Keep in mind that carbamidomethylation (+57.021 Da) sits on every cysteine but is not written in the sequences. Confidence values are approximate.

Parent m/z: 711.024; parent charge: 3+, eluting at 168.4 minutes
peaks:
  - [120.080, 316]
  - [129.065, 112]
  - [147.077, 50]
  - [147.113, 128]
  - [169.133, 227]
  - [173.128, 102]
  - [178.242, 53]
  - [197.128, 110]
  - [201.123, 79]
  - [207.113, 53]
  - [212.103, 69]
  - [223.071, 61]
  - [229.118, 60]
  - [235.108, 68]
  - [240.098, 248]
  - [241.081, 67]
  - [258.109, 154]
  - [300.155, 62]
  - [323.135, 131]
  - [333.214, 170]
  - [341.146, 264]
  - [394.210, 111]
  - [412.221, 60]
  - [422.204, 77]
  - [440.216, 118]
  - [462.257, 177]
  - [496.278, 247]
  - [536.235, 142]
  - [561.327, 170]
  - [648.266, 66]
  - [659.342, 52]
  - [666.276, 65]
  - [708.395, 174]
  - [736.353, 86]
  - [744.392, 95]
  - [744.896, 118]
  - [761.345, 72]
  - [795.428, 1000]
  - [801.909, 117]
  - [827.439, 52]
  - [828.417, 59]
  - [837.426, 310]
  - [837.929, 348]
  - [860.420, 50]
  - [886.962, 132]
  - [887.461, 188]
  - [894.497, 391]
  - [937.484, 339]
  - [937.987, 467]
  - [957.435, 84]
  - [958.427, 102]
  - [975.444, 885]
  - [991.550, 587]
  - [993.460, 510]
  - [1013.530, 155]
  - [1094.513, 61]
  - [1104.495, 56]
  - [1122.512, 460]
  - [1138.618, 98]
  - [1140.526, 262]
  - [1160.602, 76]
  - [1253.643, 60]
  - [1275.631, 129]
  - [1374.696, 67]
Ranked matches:
1. EQTVADLVDFPVSFVESVK + a sodium ion in place of a proton (+21.982 Da) (site open) | fairly confident, 90%
Labelled peaks: 120.080 F immonium | 147.113 y1 | 169.133 internal PV-CO | 173.128 internal TV-CO | 197.128 internal PV | 201.123 internal TV | 207.113 internal SF-CO | 229.118 internal DL | 235.108 internal SF | 240.098 b2-H2O | 241.081 b2-NH3 | 258.109 b2 | 300.155 internal ADL | 333.214 y3 | 341.146 b3-H2O | 440.216 b4-H2O | 462.257 y4 | 496.278 y9 2+ | 561.327 y5 | 659.342 internal PVSFVE | 708.395 y6 | 744.392 y13 2+ | 744.896 y13 2+ isotope | 795.428 y7 | 801.909 y14 2+ | 828.417 y15-H2O 2+ | 837.426 y15 2+ | 837.929 y15 2+ isotope | 886.962 y16 2+ | 887.461 y16 2+ isotope | 894.497 y8 | 937.484 y17 2+ | 937.987 y17 2+ isotope | 975.444 b9-H2O | 991.550 y9 | 993.460 b9 | 1122.512 b10-H2O | 1138.618 y10 | 1140.526 b10 | 1275.631 y11 | 1374.696 y12

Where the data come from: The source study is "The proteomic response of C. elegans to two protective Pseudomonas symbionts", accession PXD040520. The sample material stems from Caenorhabditis elegans. Sample details: material: whole body; genotype: wild type; treatment: Pseudomonas lurida MYb11; time: 12 h post L4 (young adult); medium: peptone-free medium plates. enzyme=trypsin. Spectra were recorded on Orbitrap Fusion Lumos using HCD fragmentation.